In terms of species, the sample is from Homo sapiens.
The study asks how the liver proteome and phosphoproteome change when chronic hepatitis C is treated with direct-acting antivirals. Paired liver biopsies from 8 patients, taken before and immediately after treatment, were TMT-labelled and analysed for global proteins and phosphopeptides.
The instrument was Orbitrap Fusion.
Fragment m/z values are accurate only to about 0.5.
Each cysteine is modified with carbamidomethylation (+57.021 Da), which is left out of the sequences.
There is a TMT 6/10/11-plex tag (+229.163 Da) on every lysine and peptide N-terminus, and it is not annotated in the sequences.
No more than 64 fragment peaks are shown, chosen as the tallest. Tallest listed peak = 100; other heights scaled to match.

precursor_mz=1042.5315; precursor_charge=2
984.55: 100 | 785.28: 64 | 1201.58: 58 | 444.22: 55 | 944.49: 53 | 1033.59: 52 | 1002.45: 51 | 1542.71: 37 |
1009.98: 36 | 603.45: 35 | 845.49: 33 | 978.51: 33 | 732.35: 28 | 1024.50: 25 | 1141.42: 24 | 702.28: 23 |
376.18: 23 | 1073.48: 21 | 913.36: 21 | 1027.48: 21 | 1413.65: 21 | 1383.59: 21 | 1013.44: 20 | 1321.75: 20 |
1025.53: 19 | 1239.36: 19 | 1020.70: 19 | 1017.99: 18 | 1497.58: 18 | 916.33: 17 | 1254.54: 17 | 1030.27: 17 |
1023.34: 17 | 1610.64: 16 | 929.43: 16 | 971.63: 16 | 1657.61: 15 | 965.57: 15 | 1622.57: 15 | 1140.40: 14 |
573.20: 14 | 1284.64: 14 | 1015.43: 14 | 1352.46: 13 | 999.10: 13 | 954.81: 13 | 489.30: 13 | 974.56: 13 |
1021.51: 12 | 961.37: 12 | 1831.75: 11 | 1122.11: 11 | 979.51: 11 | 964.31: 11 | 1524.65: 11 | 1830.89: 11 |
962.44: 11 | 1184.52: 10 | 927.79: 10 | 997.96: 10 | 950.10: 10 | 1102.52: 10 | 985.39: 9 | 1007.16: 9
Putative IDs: {"VDEET(ph)QEVLENLK": "very strong"}
Mods: phosphorylation on T5
Formula: C81[13C]8H149N18[15N]2O34P
Monoisotopic mass: 2083.0492 Da
Intensity explained: 50%
Source protein: 45 kDa calcium-binding protein (SDF4, Q9BRK5)
Position in protein: 189-201
Observed mass: 2083.048 Da
Order not shown by the fragments: V1-D2
Fragment ions: 376.18 is y1 | 444.22 is b2 | 489.30 is y2 | 573.20 is b3 | 603.45 is y3 | 702.28 is b4 | 732.35 is y4 | 785.28 is b5-H3PO4 | 845.49 is y5 | 913.36 is b6-H3PO4 | 944.49 is y6 | 1033.59 is prec-H2O²⁺ | 1073.48 is y7 | 1140.40 is b7 | 1141.42 is b8-H3PO4 | 1201.58 is y8 | 1239.36 is b8 | 1254.54 is b9-H3PO4 | 1284.64 is y9-H3PO4 | 1352.46 is b9 | 1383.59 is b10-H3PO4 | 1413.65 is y10-H3PO4 | 1497.58 is b11-H3PO4 | 1542.71 is y11-H3PO4 | 1610.64 is b12-H3PO4